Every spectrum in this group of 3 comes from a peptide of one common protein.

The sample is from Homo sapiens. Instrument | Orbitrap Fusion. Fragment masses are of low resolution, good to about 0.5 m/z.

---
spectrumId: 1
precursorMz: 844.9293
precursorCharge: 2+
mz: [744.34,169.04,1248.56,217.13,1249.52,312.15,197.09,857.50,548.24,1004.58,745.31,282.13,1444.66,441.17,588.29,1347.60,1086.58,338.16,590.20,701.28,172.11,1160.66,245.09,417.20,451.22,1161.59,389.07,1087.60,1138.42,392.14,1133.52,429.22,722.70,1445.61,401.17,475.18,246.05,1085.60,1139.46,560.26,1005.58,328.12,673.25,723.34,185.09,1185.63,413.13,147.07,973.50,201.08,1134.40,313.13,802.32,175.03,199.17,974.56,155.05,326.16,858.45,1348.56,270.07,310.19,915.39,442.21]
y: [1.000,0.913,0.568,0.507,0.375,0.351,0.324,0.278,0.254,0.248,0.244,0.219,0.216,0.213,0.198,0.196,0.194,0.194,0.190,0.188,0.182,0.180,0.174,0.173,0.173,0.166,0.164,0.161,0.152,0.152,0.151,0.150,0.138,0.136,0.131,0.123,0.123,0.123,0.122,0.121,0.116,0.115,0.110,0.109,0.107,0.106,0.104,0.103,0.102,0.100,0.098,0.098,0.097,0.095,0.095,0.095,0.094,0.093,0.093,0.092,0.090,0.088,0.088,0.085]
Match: MLPVDEFLPVMFDK[+8.0142], probability 0.99
Fragment ions: 155.05 y1 | 217.13 a2 | 245.09 b2 | 270.07 y2 | 413.13 a4 | 417.20 y3 | 429.22 y7(2+) | 441.17 b4 | 442.21 b4+i | 548.24 y4 | 744.34 y6 | 745.31 y6+i | 857.50 y7 | 858.45 y7+i | 1004.58 y8 | 1005.58 y8+i | 1133.52 y9 | 1134.40 y9+i | 1248.56 y10 | 1249.52 y10+i | 1347.60 y11 | 1348.56 y11+i | 1444.66 y12 | 1445.61 y12+i

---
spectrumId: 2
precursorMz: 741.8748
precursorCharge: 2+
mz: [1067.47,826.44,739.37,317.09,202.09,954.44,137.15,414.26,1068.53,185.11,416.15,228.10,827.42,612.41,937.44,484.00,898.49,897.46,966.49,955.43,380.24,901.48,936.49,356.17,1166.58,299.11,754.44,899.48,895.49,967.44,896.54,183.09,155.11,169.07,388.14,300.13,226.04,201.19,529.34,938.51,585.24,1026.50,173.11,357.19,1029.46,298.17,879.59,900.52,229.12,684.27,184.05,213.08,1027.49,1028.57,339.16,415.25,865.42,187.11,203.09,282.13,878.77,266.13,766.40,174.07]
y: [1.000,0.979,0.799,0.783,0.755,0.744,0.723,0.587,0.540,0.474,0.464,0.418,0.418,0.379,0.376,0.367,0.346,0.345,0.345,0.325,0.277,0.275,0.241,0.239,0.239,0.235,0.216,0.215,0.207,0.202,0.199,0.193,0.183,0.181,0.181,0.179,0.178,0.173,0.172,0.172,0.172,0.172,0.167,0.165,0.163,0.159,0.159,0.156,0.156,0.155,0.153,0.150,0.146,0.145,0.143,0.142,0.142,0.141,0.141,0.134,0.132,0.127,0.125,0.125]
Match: NSDVLQSPLDSAAR[+10.0083], probability 0.99
Fragment ions: 185.11 y1 | 202.09 b2 | 299.11 b3-H2O | 317.09 b3 | 388.14 a4 | 414.26 y4 | 415.25 y4+i | 416.15 b4 | 529.34 y5 or b5 | 739.37 y7 | 826.44 y8 | 827.42 y8+i | 936.49 b9-H2O or y9-H2O | 937.44 b9-NH3 or y9-NH3 | 954.44 y9 | 955.43 y9+i | 1067.47 y10 | 1068.53 y10+i | 1166.58 y11

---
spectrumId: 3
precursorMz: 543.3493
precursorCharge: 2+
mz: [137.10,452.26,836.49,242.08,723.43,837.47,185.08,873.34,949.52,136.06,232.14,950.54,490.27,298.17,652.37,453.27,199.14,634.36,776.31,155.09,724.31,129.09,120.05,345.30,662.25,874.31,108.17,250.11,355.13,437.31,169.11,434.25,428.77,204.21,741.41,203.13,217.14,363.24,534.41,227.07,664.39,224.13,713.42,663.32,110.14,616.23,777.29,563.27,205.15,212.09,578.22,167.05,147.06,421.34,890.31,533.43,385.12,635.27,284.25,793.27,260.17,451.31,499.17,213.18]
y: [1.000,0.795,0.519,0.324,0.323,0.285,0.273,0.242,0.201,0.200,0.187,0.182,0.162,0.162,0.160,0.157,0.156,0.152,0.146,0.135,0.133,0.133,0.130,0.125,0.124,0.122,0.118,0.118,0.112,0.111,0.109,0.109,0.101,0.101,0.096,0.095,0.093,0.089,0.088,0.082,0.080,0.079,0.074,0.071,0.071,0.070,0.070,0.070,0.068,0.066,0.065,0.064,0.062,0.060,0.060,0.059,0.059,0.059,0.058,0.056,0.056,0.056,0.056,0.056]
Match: K[+8.0142]LLAAEPLSK[+8.0142], probability 0.99
Fragment ions: 137.10 y1-H2O | 155.09 y1 | 224.13 y2-H2O | 232.14 b2-H2O | 242.08 y2 | 250.11 b2 | 345.30 b3-H2O | 355.13 y3 | 363.24 b3 | 434.25 b4 | 452.26 y4 | 453.27 y4+i | 534.41 prec-H2O(2+) | 563.27 y5-H2O | 634.36 b6 | 652.37 y6 | 713.42 b7-H2O | 723.43 y7 | 724.31 y7+i | 836.49 y8 | 837.47 y8+i | 949.52 y9

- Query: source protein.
  Procollagen galactosyltransferase 1 (COLGALT1, Q8NBJ5).

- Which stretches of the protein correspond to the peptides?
  KLLAAEPLSK (508-517), MLPVDEFLPVMFDK (518-531), NSDVLQSPLDSAAR (606-619).

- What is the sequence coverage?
  That is 38 of 622 residues, so 6%.